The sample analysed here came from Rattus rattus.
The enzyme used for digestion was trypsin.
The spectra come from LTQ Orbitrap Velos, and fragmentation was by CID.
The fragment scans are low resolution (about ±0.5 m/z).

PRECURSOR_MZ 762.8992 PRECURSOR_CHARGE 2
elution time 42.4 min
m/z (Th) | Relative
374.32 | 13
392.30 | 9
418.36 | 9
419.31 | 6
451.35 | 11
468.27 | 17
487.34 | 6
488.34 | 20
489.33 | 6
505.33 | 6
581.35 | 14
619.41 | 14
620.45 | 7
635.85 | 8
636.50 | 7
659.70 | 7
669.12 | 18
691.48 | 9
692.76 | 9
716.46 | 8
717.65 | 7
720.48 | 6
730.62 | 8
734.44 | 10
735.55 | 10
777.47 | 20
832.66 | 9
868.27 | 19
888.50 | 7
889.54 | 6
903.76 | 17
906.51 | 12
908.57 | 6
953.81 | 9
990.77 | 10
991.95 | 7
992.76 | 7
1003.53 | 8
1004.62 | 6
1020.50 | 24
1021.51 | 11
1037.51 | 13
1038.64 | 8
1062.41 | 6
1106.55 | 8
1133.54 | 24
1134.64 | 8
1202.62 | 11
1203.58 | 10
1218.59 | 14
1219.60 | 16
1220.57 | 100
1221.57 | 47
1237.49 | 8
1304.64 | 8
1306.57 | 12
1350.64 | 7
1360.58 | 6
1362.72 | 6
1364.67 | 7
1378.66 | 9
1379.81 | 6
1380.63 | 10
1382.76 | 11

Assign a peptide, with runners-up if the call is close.
(itraq8)-SLNEC(cam)ESLLR
Match probability: 99%
Other candidates: none in contention

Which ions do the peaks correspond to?
1220.57 → b8-NH3
1221.57 → b8-NH3+i
1133.54 → y9
1020.50 → y8
777.47 → y6
488.34 → y4
1219.60 → b8-H2O
619.41 → b3
1037.51 → b6
906.51 → y7
1021.51 → y8+i
392.30 → b1
1106.55 → b7-H2O
1038.64 → b6+i
1134.64 → y9+i
1237.49 → b8
1350.64 → b9
888.50 → y7-H2O
620.45 → b3+i
505.33 → b2
489.33 → y4+i
720.48 → a4
487.34 → b2-H2O
908.57 → b5